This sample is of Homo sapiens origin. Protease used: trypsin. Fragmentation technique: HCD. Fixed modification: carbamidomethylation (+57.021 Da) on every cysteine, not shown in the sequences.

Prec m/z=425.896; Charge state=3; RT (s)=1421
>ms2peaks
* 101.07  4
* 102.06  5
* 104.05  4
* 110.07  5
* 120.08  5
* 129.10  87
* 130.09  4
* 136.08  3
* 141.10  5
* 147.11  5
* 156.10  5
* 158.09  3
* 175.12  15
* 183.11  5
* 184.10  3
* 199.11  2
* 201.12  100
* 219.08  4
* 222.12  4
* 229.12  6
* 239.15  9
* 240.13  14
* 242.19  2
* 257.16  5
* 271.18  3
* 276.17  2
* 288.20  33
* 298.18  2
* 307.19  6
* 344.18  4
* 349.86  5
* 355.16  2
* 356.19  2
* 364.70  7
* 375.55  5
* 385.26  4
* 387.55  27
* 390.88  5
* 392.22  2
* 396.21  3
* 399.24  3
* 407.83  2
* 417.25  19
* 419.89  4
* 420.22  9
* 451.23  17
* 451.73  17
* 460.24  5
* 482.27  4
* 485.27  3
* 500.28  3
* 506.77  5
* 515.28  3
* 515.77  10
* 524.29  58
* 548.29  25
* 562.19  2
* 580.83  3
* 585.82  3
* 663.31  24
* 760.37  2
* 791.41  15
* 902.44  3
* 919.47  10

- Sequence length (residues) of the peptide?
  10 amino acid residues.

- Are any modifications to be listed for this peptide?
  The answer is no.

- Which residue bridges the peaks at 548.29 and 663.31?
  The gap amounts to 115.02; the matching residue is aspartate (D) at residue mass 115.03.

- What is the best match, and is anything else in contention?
  DIKQKDMELR
Confidence: firm

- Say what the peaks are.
  201.12 a(2)
524.29 y(8)²⁺
288.20 y(2)
387.55 y(9)³⁺
548.29 y(4)
663.31 y(5)
417.25 y(3)
451.23 y(7)-H2O²⁺
451.73 y(7)-NH3²⁺
175.12 y(1)
791.41 y(6)
515.77 y(8)-NH3²⁺
919.47 y(7)
420.22 p-NH3³⁺
364.70 b(6)²⁺
307.19 b(5)²⁺
229.12 b(2)
102.06 immonium E
460.24 y(7)²⁺
257.16 internal KQ
349.86 y(8)³⁺
385.26 internal KQK
101.07 immonium Q
419.89 p-H2O³⁺
104.05 immonium M
500.28 internal KQKD
515.28 y(8)-H2O²⁺
158.09 y(1)-NH3
485.27 b(4)
396.21 y(6)²⁺
271.18 y(2)-NH3
902.44 y(7)-NH3
399.24 y(3)-H2O
580.83 y(9)²⁺
242.19 internal IK
356.19 b(6)-NH3²⁺
298.18 b(5)-H2O²⁺